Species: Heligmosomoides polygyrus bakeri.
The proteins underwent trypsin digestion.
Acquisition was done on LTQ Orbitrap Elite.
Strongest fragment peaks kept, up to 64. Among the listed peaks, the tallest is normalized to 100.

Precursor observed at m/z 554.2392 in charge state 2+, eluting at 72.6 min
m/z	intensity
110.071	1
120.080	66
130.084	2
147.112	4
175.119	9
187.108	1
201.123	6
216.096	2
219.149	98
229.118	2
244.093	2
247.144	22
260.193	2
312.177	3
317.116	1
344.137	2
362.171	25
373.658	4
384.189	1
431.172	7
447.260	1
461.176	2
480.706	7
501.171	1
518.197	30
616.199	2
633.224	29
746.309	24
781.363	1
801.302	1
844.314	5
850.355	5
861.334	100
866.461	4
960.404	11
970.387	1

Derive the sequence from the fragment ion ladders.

Precursor record: m/z 554.2392 | charge 2+ | neutral mass 1106.464 Da.

Start at 19.018 (water plus a proton) and follow the y series from the C-terminus:
y1 175.119: +156.101 = R
y2 312.177: +137.058 = H
y3 461.176: +148.999 = C(+45.99)
y4 518.197: +57.021 = G
y5 633.224: +115.027 = D
y6 746.309: +113.085 = L/I
y7 861.334: +115.025 = D
y8 960.404: +99.070 = V
What is left from the last y ion to MH+: 147.07 = F

b ladder, starting at 1.007 for a proton, read from the N-terminus:
b2 247.144: +246.137 = a gap (could be F + V, in either order)
b3 362.171: +115.027 = D

The matching peptide is FVDLDGC(mmts)HR; 1106.464 Da is its calculated mass. Caveat: nothing in these steps tells L from I.

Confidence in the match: 99%
Ions assigned: 175.119 y1; 312.177 y2; 461.176 y3; 518.197 y4; 633.224 y5; 317.116 y5²⁺; 746.309 y6; 373.658 y6²⁺; 861.334 y7; 431.172 y7²⁺; 960.404 y8; 480.706 y8²⁺; 247.144 b2; 362.171 b3; 501.171 y4-NH3; 616.199 y5-NH3; 844.314 y7-NH3; 219.149 a2; 201.123 int(DL-CO); 229.118 int(DL); 110.071 H immonium; 120.080 F immonium